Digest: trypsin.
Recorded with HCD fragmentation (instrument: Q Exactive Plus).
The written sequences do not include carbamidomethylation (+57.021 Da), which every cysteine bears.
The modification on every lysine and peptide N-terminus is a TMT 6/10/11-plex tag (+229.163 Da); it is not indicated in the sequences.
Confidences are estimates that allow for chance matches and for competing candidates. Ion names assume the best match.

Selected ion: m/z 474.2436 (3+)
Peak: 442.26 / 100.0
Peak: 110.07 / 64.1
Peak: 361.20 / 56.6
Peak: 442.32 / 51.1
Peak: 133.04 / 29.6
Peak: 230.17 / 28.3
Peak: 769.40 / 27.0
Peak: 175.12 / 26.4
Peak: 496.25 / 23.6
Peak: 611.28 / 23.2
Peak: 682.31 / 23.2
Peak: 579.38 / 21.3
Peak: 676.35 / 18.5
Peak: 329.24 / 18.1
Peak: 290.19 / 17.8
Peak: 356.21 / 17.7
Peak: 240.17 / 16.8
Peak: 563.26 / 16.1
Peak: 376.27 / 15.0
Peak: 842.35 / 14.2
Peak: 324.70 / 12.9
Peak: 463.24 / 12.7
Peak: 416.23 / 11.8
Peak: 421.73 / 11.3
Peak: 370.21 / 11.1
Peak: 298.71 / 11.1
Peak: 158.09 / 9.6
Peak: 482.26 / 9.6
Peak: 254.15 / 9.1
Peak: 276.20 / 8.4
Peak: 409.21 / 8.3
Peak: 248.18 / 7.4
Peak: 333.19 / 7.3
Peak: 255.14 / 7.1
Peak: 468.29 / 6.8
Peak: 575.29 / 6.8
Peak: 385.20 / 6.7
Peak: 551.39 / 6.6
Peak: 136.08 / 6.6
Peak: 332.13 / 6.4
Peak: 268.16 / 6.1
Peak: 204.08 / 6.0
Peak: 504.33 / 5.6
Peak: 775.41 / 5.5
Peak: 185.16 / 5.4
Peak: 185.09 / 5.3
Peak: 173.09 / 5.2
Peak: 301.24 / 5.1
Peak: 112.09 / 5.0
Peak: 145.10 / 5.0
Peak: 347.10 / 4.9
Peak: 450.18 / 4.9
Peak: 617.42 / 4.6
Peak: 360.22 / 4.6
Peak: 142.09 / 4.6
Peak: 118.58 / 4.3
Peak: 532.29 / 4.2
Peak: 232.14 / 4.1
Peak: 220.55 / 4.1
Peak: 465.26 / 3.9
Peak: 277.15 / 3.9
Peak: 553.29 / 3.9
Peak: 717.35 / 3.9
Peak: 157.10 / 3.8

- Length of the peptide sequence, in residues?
  It contains 10 residues.

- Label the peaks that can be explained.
  175.12 = y1 | 232.14 = y2 | 333.19 = y3 | 496.25 = y4 | 611.28 = y5 | 682.31 = y6 | 842.35 = y7 | 329.24 = b1 | 442.32 = b2 | 579.38 = b3 | 290.19 = b3++ | 370.21 = b4++ | 463.24 = b6++ | 158.09 = y1-NH3 | 301.24 = a1 | 551.39 = a3 | 347.10 = int(CAD) | 110.07 = imm. H | 112.09 = imm. R-NH3 | 133.04 = imm. C(cam) | 136.08 = imm. Y | 230.17 = whole tag

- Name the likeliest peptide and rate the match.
  VLHCADYTGR - near certain

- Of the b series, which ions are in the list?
  b1, b2, b3, b4 and b6.

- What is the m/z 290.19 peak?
  The peak at m/z 290.19 is assigned to b3++, which represents the first 3 residues (VLH), charge 2+.